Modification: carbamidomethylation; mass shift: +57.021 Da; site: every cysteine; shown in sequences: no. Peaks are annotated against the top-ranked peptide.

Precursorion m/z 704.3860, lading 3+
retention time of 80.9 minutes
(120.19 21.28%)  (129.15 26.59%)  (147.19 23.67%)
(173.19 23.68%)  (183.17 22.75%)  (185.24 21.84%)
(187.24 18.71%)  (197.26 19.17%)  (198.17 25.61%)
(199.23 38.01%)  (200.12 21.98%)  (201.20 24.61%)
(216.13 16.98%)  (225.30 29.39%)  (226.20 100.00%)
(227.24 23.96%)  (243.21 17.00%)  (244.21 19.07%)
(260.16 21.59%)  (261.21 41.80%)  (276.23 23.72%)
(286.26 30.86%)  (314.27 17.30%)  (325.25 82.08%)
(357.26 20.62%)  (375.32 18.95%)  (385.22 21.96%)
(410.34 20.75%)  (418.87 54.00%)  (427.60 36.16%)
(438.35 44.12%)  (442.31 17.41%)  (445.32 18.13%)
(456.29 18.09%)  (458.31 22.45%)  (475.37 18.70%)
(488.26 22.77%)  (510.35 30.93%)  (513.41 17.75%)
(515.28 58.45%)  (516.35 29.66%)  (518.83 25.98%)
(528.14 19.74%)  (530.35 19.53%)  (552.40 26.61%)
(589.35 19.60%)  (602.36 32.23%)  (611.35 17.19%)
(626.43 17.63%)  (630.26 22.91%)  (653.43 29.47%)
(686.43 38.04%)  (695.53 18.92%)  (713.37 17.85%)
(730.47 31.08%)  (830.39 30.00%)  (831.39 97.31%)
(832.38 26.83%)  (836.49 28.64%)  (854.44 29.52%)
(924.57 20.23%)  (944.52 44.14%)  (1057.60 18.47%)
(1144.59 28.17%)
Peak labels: 129.15 is y1-H2O, 147.19 is y1, 198.17 is a2, 226.20 is b2, 243.21 is y2-H2O, 244.21 is y2-NH3, 261.21 is y2, 325.25 is b3, 357.26 is y3-NH3, 410.34 is a4, 438.35 is b4, 475.37 is b9-H2O^2, 488.26 is y4, 518.83 is b10-H2O^2, 528.14 is b10^2, 552.40 is b5, 602.36 is y5, 653.43 is b6, 713.37 is y6-NH3, 730.47 is y6, 831.39 is y7, 832.38 is y7+i, 836.49 is b8-H2O, 854.44 is b8, 944.52 is y8, 1057.60 is y9, 1144.59 is y10
Top candidate: [Delta:H(2)C(2)]-AQVINTNSLSLLTQNNLNK (confidence 0.60) or [Delta:H(2)C(2)]-AQVINTNSLSLITQNNINK (confidence 0.25)
Observed mass: 2110.136 Da

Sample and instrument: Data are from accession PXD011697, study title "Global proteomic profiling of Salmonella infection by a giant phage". Sample conditions: organism: Salmonella enterica serovar Typhimurium; material: cells; medium: M9CA medium with glucose. The enzyme used for digestion was trypsin. Instrument | Orbitrap Fusion Lumos. Low-resolution MS/MS; allow 0.5 m/z on fragment masses.